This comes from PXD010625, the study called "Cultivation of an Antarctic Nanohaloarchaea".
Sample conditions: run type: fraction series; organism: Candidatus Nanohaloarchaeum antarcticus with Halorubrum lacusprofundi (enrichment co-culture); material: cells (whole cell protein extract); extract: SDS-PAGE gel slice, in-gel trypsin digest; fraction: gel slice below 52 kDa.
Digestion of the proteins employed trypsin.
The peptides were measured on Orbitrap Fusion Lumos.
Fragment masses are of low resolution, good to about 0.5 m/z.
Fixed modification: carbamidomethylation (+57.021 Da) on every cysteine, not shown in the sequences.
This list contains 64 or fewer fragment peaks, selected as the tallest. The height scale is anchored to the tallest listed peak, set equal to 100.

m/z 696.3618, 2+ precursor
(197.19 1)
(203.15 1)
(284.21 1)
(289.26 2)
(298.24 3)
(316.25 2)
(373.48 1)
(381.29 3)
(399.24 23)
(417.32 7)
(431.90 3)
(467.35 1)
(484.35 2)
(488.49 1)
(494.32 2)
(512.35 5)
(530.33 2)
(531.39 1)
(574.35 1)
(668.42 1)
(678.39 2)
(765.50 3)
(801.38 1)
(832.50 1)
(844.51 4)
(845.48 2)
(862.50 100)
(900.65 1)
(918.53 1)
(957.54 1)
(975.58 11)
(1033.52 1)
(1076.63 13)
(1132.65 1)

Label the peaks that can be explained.
203.15 (b(2)), 289.26 (y(2)), 298.24 (b(3)-H2O), 316.25 (b(3)), 399.24 (b(4)-H2O), 417.32 (b(4)), 431.90 (y(7)^2+), 512.35 (b(5)-H2O), 678.39 (y(5)), 765.50 (y(6)), 844.51 (y(7)-H2O), 862.50 (y(7)), 975.58 (y(8)), 1076.63 (y(9))

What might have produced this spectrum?
DSLTIPSFLENR [high]

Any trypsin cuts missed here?
Zero missed sites.

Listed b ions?
b2, b3 and b4.